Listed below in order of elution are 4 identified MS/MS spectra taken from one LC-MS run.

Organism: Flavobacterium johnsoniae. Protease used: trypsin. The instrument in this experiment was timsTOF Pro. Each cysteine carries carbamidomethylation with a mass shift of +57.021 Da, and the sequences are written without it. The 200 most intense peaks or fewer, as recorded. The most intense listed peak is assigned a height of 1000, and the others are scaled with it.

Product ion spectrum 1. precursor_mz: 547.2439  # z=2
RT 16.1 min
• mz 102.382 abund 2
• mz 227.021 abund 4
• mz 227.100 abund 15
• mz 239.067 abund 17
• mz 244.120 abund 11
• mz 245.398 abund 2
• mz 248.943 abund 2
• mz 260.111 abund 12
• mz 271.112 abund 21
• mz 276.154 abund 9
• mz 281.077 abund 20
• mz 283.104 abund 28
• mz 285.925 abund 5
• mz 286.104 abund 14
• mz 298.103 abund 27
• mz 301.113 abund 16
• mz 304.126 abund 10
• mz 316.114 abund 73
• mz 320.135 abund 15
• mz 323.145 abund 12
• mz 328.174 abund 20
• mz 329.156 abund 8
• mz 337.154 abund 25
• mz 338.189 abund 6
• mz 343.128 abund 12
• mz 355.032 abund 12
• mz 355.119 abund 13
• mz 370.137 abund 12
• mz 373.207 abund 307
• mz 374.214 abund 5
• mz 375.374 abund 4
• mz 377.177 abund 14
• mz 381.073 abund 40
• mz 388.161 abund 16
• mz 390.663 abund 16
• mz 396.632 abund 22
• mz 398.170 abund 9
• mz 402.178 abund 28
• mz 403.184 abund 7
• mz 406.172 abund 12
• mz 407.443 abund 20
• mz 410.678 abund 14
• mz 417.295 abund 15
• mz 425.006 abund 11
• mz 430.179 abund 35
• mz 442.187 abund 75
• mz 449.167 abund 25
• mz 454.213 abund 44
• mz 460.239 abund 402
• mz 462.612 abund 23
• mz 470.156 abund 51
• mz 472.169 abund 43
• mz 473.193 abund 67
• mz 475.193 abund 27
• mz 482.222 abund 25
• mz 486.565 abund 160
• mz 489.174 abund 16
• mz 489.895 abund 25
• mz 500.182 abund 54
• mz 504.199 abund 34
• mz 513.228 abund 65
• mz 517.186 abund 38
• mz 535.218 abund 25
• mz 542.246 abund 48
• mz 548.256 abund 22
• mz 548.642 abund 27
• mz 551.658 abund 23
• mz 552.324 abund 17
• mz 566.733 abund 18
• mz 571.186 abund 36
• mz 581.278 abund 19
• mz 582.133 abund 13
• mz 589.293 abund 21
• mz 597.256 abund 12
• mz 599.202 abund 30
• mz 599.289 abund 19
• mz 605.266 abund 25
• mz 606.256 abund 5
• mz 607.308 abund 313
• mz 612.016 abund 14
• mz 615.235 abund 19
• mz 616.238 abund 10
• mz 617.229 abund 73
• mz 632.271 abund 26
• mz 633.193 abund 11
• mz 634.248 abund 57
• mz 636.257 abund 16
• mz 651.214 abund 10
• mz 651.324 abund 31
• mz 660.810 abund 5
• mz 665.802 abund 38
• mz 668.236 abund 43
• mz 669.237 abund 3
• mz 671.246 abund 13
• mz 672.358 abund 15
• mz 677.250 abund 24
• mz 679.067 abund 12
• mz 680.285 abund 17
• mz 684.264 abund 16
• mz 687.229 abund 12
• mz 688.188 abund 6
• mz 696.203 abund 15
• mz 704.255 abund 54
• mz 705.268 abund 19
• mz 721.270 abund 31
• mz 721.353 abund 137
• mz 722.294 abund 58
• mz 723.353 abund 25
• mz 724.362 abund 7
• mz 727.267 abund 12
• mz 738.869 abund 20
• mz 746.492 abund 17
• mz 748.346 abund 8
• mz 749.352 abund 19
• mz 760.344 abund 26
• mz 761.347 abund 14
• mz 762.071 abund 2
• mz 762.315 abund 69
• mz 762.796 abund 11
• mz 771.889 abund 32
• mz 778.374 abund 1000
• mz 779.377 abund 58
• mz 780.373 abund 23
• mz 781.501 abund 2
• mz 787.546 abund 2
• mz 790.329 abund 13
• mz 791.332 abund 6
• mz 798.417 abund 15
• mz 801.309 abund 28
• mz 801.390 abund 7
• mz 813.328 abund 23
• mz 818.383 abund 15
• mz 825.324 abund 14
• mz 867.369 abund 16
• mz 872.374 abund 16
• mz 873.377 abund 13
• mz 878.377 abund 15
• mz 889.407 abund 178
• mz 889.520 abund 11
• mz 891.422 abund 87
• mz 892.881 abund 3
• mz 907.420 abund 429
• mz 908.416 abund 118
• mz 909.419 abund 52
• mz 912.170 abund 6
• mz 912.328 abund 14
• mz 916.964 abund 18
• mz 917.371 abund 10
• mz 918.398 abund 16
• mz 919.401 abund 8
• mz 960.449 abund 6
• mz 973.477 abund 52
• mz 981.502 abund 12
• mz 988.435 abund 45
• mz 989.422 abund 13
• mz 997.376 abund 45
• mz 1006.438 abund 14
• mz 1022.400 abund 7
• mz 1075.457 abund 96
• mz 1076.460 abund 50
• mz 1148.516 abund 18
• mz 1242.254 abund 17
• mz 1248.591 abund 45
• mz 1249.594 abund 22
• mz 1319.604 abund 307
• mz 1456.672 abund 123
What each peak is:
276.154 → y2
373.207 → y3
460.239 → y4
607.308 → y5
721.353 → y6
778.374 → y7
907.420 → y8
454.213 → y8^2
316.114 → b3
634.248 → b6
721.270 → b7
589.293 → y5-H2O
889.407 → y8-H2O
960.449 → y9-H2O
298.103 → b3-H2O
355.119 → b4-H2O
470.156 → b5-NH3
617.229 → b6-NH3
704.255 → b7-NH3
801.309 → b8-NH3
606.256 → a6
283.104 → internal-EGN-H2O
301.113 → internal-EGN
406.172 → internal-GNFS
374.214 → y3 M+1
779.377 → y7 M+1
908.416 → y8 M+1
909.419 → y8 M+2
ID: DAEGNFSPEK (99%)
Calculated mass: 1092.4724 Da; Bond coverage: 7 of 9; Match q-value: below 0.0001; Order taken from the database: D1-A2, E9-K10

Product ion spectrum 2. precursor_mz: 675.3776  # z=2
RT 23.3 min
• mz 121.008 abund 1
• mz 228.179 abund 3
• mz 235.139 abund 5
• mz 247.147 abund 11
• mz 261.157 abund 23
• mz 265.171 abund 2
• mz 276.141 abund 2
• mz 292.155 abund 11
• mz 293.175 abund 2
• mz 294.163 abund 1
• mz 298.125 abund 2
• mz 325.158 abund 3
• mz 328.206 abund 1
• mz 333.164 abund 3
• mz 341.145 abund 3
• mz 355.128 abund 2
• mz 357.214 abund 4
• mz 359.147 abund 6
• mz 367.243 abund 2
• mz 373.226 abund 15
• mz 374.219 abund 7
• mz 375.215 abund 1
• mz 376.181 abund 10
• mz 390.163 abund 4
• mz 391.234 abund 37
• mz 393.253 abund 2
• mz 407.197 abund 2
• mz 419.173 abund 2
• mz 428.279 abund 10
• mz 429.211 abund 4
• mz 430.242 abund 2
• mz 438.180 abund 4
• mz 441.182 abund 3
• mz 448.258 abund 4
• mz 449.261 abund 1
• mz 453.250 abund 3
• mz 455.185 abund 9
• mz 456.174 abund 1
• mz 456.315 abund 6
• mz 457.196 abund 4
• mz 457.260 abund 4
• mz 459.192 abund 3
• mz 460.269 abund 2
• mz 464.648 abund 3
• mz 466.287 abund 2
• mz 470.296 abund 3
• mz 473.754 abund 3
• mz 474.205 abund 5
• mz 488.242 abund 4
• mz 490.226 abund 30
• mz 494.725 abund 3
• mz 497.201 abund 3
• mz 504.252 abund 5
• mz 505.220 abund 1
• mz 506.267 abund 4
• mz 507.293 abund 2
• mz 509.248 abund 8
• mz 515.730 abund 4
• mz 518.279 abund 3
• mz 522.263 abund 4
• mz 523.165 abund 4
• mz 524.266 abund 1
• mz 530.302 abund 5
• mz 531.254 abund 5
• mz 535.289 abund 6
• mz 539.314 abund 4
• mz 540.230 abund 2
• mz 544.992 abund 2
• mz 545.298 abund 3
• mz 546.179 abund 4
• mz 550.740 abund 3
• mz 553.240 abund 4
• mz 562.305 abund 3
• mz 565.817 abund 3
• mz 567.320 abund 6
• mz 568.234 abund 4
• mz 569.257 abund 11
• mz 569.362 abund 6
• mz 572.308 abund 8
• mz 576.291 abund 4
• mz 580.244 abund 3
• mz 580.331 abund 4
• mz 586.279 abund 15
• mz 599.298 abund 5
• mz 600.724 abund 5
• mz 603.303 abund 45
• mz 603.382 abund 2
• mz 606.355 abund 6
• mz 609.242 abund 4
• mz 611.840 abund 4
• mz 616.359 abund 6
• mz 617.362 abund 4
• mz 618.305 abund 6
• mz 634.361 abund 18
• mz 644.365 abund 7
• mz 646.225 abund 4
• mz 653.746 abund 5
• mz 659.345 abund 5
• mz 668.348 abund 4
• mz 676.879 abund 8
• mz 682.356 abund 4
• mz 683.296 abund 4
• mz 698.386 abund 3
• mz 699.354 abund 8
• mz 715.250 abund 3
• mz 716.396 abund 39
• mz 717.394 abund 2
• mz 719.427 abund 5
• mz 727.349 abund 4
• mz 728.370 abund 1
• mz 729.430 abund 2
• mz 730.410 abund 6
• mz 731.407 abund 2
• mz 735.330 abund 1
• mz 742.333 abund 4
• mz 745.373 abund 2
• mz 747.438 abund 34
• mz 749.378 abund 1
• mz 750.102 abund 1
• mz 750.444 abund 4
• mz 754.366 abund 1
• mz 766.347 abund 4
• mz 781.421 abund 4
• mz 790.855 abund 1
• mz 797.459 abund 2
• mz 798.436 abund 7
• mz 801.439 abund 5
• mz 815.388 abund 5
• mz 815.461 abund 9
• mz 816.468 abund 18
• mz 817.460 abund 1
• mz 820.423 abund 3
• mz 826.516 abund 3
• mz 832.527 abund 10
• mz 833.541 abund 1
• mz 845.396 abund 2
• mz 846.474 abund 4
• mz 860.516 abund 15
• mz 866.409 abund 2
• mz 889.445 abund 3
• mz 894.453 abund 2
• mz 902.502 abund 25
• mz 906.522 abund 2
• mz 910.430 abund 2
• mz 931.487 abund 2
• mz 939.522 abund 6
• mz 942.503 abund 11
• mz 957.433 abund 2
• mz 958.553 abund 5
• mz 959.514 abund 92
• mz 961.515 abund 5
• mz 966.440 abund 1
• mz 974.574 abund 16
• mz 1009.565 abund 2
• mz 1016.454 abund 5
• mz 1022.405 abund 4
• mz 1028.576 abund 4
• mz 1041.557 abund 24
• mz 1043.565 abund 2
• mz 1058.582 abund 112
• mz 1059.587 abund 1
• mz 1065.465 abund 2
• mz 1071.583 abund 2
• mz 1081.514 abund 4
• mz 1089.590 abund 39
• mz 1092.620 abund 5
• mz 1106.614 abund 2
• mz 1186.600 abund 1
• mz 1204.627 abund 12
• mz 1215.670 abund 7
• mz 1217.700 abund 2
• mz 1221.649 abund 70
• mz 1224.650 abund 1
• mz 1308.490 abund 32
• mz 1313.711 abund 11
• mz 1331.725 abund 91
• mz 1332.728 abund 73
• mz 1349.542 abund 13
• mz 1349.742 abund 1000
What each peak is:
261.157 → y2
376.181 → y3
490.226 → y4
603.303 → y5
716.396 → y6
815.461 → y7
902.502 → y8
959.514 → y9
1058.582 → y10
1221.649 → y11
391.234 → b3
448.258 → b4
535.289 → b5
634.361 → b6
747.438 → b7
374.219 → b7^2
860.516 → b8
974.574 → b9
1089.590 → b10
545.298 → b10^2
586.279 → y5-NH3
698.386 → y6-H2O
699.354 → y6-NH3
797.459 → y7-H2O
798.436 → y7-NH3
942.503 → y9-NH3
1041.557 → y10-NH3
1204.627 → y11-NH3
373.226 → b3-H2O
430.242 → b4-H2O
729.430 → b7-H2O
730.410 → b7-NH3
1071.583 → b10-H2O
1186.600 → b11-NH3
507.293 → a5
832.527 → a8
1349.742 → parent
357.214 → internal-GSVI
449.261 → b4 M+1
717.394 → y6 M+1
731.407 → b7-NH3 M+1
1059.587 → y10 M+1
ID: KYVGSVILNDNK (99%)
Calculated mass: 1348.7351 Da; Bond coverage: 10 of 11; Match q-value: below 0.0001; Order taken from the database: N11-K12

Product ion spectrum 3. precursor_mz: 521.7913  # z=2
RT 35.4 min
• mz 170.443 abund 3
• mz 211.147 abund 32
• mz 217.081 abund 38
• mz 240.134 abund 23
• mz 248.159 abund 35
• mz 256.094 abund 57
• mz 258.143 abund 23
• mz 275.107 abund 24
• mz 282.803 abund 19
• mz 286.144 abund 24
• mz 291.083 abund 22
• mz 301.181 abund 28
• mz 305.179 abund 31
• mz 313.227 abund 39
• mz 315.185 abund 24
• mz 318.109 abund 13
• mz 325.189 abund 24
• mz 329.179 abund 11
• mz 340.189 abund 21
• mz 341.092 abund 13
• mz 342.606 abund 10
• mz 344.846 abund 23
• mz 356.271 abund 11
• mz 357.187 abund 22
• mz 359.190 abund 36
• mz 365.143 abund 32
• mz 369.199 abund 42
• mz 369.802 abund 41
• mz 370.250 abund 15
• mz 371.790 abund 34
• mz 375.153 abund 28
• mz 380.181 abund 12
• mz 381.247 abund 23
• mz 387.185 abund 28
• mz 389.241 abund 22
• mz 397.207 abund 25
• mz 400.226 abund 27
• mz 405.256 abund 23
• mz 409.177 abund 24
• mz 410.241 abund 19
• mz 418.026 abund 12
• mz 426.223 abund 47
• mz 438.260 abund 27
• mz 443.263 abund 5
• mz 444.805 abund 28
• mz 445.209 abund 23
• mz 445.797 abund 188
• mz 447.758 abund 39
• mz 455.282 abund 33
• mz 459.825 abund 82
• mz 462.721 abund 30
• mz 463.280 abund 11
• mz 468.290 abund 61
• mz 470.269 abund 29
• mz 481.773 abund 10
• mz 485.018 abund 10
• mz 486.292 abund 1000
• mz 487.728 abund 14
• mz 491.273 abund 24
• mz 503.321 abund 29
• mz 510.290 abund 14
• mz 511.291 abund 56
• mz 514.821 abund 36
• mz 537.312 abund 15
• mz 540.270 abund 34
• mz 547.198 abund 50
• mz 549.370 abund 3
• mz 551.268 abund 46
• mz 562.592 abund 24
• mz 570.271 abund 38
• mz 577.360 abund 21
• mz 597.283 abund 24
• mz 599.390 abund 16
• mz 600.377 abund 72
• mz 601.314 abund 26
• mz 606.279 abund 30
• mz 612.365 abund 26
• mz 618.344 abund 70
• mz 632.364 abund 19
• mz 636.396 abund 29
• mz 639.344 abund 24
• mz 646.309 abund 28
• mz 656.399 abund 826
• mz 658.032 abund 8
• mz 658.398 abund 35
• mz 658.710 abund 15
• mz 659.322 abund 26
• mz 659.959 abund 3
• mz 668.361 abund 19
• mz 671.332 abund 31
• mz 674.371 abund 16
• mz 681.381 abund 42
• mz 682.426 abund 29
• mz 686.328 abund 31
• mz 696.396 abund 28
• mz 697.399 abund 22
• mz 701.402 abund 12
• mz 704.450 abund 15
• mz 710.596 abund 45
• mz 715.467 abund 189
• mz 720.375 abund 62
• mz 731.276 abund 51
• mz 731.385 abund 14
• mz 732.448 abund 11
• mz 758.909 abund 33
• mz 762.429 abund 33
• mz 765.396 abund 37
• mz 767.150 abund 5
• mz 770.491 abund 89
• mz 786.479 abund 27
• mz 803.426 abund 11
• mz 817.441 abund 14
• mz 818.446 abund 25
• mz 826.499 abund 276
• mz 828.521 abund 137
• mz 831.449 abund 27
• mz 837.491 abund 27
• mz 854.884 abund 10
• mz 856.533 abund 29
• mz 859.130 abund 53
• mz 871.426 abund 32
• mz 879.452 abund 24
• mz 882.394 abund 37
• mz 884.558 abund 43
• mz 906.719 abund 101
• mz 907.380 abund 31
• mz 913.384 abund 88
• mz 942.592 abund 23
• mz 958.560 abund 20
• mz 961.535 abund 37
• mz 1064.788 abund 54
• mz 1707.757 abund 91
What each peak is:
389.241 → y3
486.292 → y4
656.399 → y6
826.499 → y8
217.081 → b2
387.185 → b4
258.143 → y2-H2O
468.290 → y4-H2O
455.282 → y9-H2O^2
256.094 → b3-H2O
359.190 → a4
329.179 → internal-TGIG
381.247 → internal-IGIP
ID: DTGIGIPLEK (90%)
Calculated mass: 1041.5706 Da; Bond coverage: 4 of 9; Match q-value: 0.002; Order taken from the database: D1-T2, G3-I4, G5-I6, L8-K10

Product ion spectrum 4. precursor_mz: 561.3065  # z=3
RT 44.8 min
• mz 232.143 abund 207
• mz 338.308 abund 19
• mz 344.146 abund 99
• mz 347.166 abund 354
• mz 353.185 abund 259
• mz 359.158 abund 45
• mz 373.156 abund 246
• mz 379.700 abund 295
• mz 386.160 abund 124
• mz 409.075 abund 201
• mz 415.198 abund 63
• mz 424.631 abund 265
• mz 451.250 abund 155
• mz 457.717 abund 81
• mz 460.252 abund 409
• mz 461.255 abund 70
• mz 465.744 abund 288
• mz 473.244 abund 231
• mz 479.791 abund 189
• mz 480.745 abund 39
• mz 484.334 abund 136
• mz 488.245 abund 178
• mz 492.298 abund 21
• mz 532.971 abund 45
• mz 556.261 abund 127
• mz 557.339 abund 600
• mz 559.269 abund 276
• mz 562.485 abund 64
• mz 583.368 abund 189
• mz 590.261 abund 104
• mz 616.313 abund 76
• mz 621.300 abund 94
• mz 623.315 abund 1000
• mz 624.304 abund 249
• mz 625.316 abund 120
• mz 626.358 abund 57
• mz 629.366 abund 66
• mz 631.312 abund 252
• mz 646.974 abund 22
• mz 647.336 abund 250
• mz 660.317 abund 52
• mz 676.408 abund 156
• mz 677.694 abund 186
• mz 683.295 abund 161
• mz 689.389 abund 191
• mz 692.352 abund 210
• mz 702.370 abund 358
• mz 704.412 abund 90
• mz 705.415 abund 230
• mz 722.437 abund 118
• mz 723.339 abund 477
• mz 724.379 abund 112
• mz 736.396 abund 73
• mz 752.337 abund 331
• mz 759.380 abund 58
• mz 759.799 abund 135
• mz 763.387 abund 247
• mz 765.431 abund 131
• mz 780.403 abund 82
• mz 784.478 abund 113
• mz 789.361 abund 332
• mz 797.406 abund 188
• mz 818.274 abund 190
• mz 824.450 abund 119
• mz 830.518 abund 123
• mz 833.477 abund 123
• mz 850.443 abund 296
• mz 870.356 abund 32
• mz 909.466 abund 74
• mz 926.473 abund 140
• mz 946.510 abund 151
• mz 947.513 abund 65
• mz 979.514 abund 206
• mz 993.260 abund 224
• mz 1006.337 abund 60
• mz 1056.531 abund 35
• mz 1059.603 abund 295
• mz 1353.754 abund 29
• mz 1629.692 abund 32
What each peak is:
232.143 → y2
347.166 → y3
460.252 → y4
623.315 → y5
736.396 → y6
850.443 → y7
647.336 → y11^2
557.339 → b5
704.412 → b6
946.510 → b8
1059.603 → b9
480.745 → y8-H2O^2
461.255 → y4 M+1
947.513 → b8 M+1
ID: KLFPAFQNLYLDGR (99%)
Calculated mass: 1680.8988 Da; Bond coverage: 9 of 13; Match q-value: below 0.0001; Order taken from the database: K1-F3, P4-A5, G13-R14